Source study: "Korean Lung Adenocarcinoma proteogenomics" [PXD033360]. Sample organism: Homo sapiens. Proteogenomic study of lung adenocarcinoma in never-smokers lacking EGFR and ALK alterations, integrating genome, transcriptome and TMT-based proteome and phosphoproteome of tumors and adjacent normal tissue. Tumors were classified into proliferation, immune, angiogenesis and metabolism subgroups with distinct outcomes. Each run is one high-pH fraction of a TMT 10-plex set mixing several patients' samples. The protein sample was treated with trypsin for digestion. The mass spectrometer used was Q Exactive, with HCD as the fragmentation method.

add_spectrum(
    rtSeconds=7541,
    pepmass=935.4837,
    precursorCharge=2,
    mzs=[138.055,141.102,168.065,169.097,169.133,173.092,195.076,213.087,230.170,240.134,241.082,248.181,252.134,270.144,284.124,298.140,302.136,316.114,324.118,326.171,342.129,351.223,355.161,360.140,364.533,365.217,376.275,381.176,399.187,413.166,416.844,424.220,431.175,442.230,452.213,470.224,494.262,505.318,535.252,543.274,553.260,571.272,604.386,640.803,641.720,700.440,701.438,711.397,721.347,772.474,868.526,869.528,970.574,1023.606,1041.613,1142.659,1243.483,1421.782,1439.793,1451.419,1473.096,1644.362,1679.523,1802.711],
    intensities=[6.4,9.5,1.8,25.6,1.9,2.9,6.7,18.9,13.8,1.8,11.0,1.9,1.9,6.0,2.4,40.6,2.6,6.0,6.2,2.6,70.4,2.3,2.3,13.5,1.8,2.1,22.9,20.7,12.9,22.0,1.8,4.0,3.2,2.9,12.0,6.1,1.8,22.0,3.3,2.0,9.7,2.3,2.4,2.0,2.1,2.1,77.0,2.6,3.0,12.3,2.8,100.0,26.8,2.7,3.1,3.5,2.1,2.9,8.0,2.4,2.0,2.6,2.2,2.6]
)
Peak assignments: 376.275 -> y1 +K(tmt); 505.318 -> y2 +E; 604.386 -> y3 +V; 701.438 -> y4 +P; 772.474 -> y5 +A; 869.528 -> y6 +P; 970.574 -> y7 +T; 1041.613 -> y8 +A; 1142.659 -> y9 +T; 1439.793 -> y12 +PAE; 360.140 -> b3 +(ac)-SET; 431.175 -> b4 +A; 1023.606 -> y8-H2O; 1421.782 -> y12-H2O; 711.397 -> y12-H2O^2; 241.082 -> b2-H2O; 342.129 -> b3-H2O; 413.166 -> b4-H2O; 141.102 -> int. AP-CO; 169.097 -> int. AP; 173.092 -> int. TA; 240.134 -> int. APA; 252.134 -> int. TAP-H2O; 270.144 -> int. TAP; 284.124 -> int. ETA-H2O; 298.140 -> int. PAE; 302.136 -> int. ETA; 326.171 -> int. PVE; 365.217 -> int. PAPV; 399.187 -> int. ETAP; 470.224 -> int. PAETA; 494.262 -> int. PAPVE; 571.272 -> int. PAETAT; 230.170 -> whole tag
Call: (ac)-SETAPAETATPAPVEK(tmt)
ID confidence: high
Modifications: acetylation on the N-terminus and a TMT 6/10/11-plex tag on K16 | Molecular formula: C78[13C]4H133N18[15N]O30 | Calculated monoisotopic mass: 1868.9570 Da | Error: -2.2 ppm | Explained intensity: 80% | Bond coverage: 11 of 15 | Organism: Homo sapiens